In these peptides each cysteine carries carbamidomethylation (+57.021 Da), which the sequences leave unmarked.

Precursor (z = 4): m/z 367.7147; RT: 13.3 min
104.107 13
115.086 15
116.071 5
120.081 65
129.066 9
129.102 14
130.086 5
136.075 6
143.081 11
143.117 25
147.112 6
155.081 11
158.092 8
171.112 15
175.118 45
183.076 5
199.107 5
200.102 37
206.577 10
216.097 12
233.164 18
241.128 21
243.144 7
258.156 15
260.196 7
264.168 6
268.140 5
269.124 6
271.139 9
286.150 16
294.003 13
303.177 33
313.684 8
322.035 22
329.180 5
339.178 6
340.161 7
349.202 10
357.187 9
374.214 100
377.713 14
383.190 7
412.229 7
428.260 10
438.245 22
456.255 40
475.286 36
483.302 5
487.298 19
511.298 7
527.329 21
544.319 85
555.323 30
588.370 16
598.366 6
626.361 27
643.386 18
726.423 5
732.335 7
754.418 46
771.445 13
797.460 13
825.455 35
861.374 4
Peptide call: TRPTVAAGAVGLAQR, probability 0.99
Molecular formula: C62H110N22O19
Calculated monoisotopic mass: 1466.8318 Da
Intensity explained: 70%
Bond coverage: 12 of 14
Organism: Mus musculus
Measured neutral mass: 1466.830 Da
Stretches of unproven order: T1-R2, P3-T4
Identified fragments: 115.086 (int AA-CO), 129.066 (int AG), 143.081 (int AA), 143.117 (int VA-CO), 158.092 (y1-NH3), 171.112 (int VA), 175.118 (y1), 199.107 (int PT), 200.102 (int AQ), 241.128 (b2-NH3), 258.156 (b2), 271.139 (int AAGA), 286.150 (y2-NH3), 303.177 (y2), 313.684 (b6^2+), 349.202 (b7^2+), 357.187 (y3-NH3), 374.214 (y3), 377.713 (b8^2+), 428.260 (a4), 438.245 (b4-H2O), 456.255 (b4), 487.298 (y4), 527.329 (a5), 544.319 (y5), 555.323 (b5), 598.366 (a6), 626.361 (b6), 643.386 (y6), 726.423 (a8), 754.418 (b8), 771.445 (y8), 797.460 (a9), 825.455 (b9)

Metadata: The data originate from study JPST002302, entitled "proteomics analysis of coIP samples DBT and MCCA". Sample: Mus musculus. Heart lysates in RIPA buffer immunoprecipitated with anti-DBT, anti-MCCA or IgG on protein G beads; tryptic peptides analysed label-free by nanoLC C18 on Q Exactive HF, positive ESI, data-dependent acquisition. Experimental condition: treatment: anti-MCCA antibody pull-down. Proteins were proteolysed with trypsin. The spectra were recorded with HCD fragmentation.